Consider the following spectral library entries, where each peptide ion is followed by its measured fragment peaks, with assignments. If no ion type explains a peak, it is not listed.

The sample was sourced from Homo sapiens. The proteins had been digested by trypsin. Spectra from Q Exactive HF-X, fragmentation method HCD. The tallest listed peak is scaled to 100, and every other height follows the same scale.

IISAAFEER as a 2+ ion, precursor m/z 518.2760
84.045	9	imm. E-H2O
86.097	100	imm. L/I
102.055	8	imm. E
112.088	2	imm. R-NH3
120.081	15	imm. F
131.082	2	internal-SA-CO
158.093	3	y1-NH3
159.076	3	internal-SA
173.129	3	internal-IS-CO
175.119	14	y1
199.180	44	a2
201.123	5	internal-IS
227.175	10	b2
304.159	4	y2
580.276	3	y4
651.309	5	y5
722.343	4	y6
809.377	43	y7
922.464	4	y8
Estimated confidence: 99%

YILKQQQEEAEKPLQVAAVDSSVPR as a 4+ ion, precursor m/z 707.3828
199.180	8	internal-IL-CO
200.138	6	internal-QV-CO
211.143	7	internal-PL
215.102	6	internal-VD
227.174	7	internal-IL
228.133	7	internal-QV
242.149	26	internal-LQ
242.185	9	internal-LK
249.159	77	a2
255.143	14	y2-NH3
272.171	23	y2
277.153	41	b2
339.202	15	internal-PLQ
371.194	6	y7-H2O 2+
371.240	8	y3
438.268	6	internal-PLQV
458.270	20	y4
545.303	60	y5
609.657	7	b15 3+
609.992	10	b15 3+ 13C
642.320	11	y6-H2O
660.330	100	y6
759.396	48	y7
830.433	61	y8
901.470	34	y9
905.474	9	b15-NH3 2+
913.982	26	b15 2+
963.512	13	b16 2+
990.517	9	b17-NH3 2+
999.030	6	b17 2+
1000.541	12	y10
1034.556	7	b18 2+
1338.732	9	y13
1360.673	10	b11
Estimated confidence: 99%

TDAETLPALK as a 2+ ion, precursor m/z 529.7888
74.061	19	a1
84.045	7	imm. E-H2O
84.081	24	imm. K-NH3
86.097	100	imm. L/I
102.055	7	imm. E
129.102	30	y1-H2O
130.086	12	y1-NH3
147.113	19	y1
189.087	19	a2
217.082	39	b2
288.118	10	b3
428.288	36	y4
541.367	7	y5
642.417	23	y6
771.458	9	y7
842.500	17	y8
Estimated confidence: 99%

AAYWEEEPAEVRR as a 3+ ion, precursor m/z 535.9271
115.087	20	a2
136.076	100	imm. Y
143.082	13	b2
159.091	23	imm. W
175.119	21	y1
306.144	6	b3
322.156	10	internal-YW-CO
350.150	7	internal-YW
364.214	20	y6 2+
428.736	9	y7 2+
493.257	22	y8 2+
548.774	11	y9-H2O 2+
557.778	54	y9 2+
650.819	58	y10 2+
710.396	5	y6-NH3
727.422	6	y6
732.349	24	y11 2+
767.865	5	y12 2+
Estimated confidence: 99%

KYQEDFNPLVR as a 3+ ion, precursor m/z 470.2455
101.071	3	imm. Q
102.055	3	imm. E
120.081	100	imm. F
136.075	11	imm. Y
175.119	16	y1
242.665	18	y4 2+
274.186	8	y2
292.164	3	b2
387.270	10	y3
420.222	3	b3
484.323	40	y4
664.291	14	b5
811.353	4	b6
Estimated confidence: 99%